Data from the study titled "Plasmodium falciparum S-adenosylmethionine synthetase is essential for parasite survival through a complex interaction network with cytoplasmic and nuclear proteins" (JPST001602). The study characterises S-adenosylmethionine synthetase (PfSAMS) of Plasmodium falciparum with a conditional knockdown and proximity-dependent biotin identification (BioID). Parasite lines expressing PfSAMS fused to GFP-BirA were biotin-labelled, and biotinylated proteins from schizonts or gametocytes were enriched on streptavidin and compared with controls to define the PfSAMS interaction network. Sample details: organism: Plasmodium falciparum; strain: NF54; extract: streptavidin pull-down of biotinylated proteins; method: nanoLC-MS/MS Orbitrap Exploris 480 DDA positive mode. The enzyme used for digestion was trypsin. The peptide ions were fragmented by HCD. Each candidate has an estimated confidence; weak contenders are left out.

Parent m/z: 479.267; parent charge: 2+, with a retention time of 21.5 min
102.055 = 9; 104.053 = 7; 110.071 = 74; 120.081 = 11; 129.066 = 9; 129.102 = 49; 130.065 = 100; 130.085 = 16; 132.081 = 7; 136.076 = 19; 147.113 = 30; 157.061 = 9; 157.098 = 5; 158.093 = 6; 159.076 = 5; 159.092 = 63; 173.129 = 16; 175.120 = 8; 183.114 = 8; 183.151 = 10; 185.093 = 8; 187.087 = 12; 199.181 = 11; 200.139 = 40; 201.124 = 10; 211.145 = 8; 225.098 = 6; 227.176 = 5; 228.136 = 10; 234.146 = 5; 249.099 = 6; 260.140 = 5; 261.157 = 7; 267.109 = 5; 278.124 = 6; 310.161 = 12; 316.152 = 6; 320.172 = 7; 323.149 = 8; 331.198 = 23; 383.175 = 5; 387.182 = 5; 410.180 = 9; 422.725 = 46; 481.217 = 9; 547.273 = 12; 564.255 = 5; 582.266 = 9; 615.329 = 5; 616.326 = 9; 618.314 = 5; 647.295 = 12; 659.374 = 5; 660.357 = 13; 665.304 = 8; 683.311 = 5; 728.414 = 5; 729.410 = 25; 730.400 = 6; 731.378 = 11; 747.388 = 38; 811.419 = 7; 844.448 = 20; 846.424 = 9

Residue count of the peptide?
Peptide length = 9 residues.

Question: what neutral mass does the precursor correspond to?
956.519 Da; that is (m/z − 1.00728) times 2.

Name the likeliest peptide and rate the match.
1. LPSISEPSK, probability 99%

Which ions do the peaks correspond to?
immonium E (102.055); y1-H2O (129.102); y1-NH3 (130.085); y1 (147.113); a2 (183.151); b2 (211.145); y2 (234.146); y3 (331.198); y8^2 (422.725); y5 (547.273); y6 (660.357); y7 (747.388); b8 (811.419); y8 (844.448)

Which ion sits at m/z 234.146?
m/z 234.146 corresponds to y2, i.e. the last 2 residues (SK), charge 1+.

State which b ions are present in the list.
b2 and b8.